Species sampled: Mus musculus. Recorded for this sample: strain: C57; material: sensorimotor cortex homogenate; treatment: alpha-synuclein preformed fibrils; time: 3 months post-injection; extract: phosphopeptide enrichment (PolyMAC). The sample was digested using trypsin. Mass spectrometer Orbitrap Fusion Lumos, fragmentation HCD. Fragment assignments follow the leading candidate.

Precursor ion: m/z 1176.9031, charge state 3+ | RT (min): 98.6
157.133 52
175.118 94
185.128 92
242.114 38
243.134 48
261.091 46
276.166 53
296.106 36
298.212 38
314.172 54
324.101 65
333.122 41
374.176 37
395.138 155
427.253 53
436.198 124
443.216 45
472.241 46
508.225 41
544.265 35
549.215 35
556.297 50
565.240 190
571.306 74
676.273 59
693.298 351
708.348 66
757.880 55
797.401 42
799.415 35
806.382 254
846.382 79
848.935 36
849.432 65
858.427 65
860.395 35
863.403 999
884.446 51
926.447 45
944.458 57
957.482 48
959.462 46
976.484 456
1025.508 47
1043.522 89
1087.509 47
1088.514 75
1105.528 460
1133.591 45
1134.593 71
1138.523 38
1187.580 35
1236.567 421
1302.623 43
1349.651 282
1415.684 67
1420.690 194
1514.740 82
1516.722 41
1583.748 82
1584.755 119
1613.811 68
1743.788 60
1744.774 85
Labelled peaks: a2 at 157.133, y1 at 175.118, b2 at 185.128, internal LE at 243.134, internal ME at 261.091, y2 at 276.166, internal C[Carbamidomethyl]Y-CO at 296.106, b3 at 298.212, internal ALE at 314.172, internal C[Carbamidomethyl]Y at 324.101, internal TAC[Carbamidomethyl] at 333.122, internal LME at 374.176, internal AC[Carbamidomethyl]Y at 395.138, b4 at 427.253, y3 at 436.198, internal ALEE at 443.216, internal VKED at 472.241, y9-H2O(2+) at 544.265, b5 at 556.297, y4 at 565.240, y5-NH3 at 676.273, y5 at 693.298, b13(2+) at 708.348, b14(2+) at 757.880, b8-H2O at 797.401, y6 at 806.382, y7-NH3 at 846.382, b16-H2O(2+) at 848.935, b16-NH3(2+) at 849.432, y7 at 863.403, b17-H2O(2+) at 884.446, b9-H2O at 926.447, b9 at 944.458, y8-NH3 at 959.462, y8 at 976.484, b10-H2O at 1025.508, b10 at 1043.522, y9-H2O at 1087.509, y9 at 1105.528, y10 at 1236.567, y11 at 1349.651, b13 at 1415.684, y12 at 1420.690, b14 at 1514.740, y13 at 1583.748, y13 M+1 at 1584.755, b15 at 1613.811, y14 at 1743.788
Call: LALEETGTEVKEDVVTAC[Carbamidomethyl]YALMELGIQEC[Carbamidomethyl]TR [99%]
Mass error: +1.2 ppm
Explained intensity: 88%
Source protein: Neurochondrin (Ncdn, Q9Z0E0)
Precursor neutral mass: 3527.687 Da
Residues the ladder does not order: L1-A2, T6-E9, K11-D13, T16-A17